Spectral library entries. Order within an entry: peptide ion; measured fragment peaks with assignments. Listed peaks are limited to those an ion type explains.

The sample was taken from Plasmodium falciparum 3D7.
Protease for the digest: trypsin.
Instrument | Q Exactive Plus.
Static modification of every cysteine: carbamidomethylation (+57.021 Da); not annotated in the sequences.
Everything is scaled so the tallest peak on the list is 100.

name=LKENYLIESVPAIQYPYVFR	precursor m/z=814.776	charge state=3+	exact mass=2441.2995
Peak	mass	height	assignment
1	102.06	9	E immonium
2	120.08	17	F immonium
3	136.08	30	Y immonium
4	141.10	25	PA-CO internal
5	169.10	59	PA internal
6	175.12	11	y1
7	199.18	16	LI-CO internal
8	215.14	5	IE-CO internal
9	227.18	12	LI internal
10	233.13	7	YP-CO internal
11	242.15	13	IQ internal
12	243.13	8	IE internal
13	261.12	8	YP internal
14	282.18	22	PAI internal
15	322.19	8	y2
16	341.19	11	y5²⁺
17	356.22	5	LIE internal
18	410.24	19	PAIQ internal
19	536.79	6	b9-H2O²⁺
20	573.31	9	PAIQY internal
21	584.32	9	y4
22	627.34	40	y10²⁺
23	648.34	12	b5
24	664.34	5	y5-NH3
25	681.37	92	y5
26	761.42	23	b6
27	844.44	73	y6
28	874.51	18	b7
29	955.47	10	y7-NH3
30	972.50	64	y7
31	1003.55	9	b8
32	1072.57	20	b9-H2O
33	1085.58	25	y8
34	1090.58	12	b9
35	1156.62	15	y9
36	1171.64	14	b10-H2O
37	1189.65	20	b10
38	1253.67	100	y10
//
Match confidence: almost certain, 99%

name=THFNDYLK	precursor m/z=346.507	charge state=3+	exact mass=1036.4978
Peak	mass	height	assignment
1	110.07	16	H immonium
2	120.08	80	F immonium
3	129.10	45	y1-H2O
4	130.09	38	y1-NH3
5	136.08	100	Y immonium
6	147.11	52	y1
7	211.12	3	a2
8	221.10	7	b2-H2O
9	239.11	45	b2
10	242.19	6	y2-H2O
11	249.16	11	YL-CO internal
12	260.20	39	y2
13	277.16	3	YL internal
14	285.14	3	HF internal
15	368.17	3	b3-H2O
16	386.18	18	b3
17	423.26	8	y3
18	500.23	6	b4
19	520.28	5	y4-H2O
20	538.29	3	y4
21	598.23	6	b5-NH3
22	615.25	12	b5
//
Match confidence: almost certain, 99%

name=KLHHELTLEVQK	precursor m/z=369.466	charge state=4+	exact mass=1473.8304
Peak	mass	height	assignment
1	101.07	6	Q immonium
2	102.06	25	E immonium
3	110.07	100	H immonium
4	129.10	40	y1-H2O
5	130.09	11	y1-NH3
6	147.11	19	y1
7	257.16	11	y2-H2O
8	258.14	24	y2-NH3
9	275.17	6	y2
10	357.22	5	y3-NH3
11	374.24	15	y3
12	379.72	9	b6²⁺
13	421.24	18	b7-H2O²⁺
14	430.24	18	b7²⁺
15	477.78	5	b8-H2O²⁺
16	485.27	18	y4-H2O
17	503.28	10	y4
18	517.25	4	LHHE internal
19	841.47	5	b7-H2O
20	859.48	4	b7
//
Match confidence: almost certain, 99%

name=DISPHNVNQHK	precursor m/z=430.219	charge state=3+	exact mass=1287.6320
Peak	mass	height	assignment
1	101.07	5	Q immonium
2	110.07	53	H immonium
3	129.10	68	y1-H2O
4	130.09	19	y1-NH3
5	147.11	23	y1
6	157.10	5	SP-CO internal
7	185.09	3	SP internal
8	201.12	100	a2
9	229.12	8	b2
10	235.12	6	PH internal
11	252.11	8	HN internal
12	266.16	6	y2-H2O
13	284.17	7	y2
14	304.14	6	SPH-H2O internal
15	322.15	4	SPH internal
16	438.73	32	y7²⁺
17	487.25	6	y8²⁺
18	521.76	4	y9-H2O²⁺
19	522.26	5	y9-NH3²⁺
20	526.27	3	y4
21	530.77	12	y9²⁺
22	625.35	6	y5
23	722.36	3	y6-NH3
24	739.39	12	y6
25	876.45	5	y7
//
Match confidence: almost certain, 99%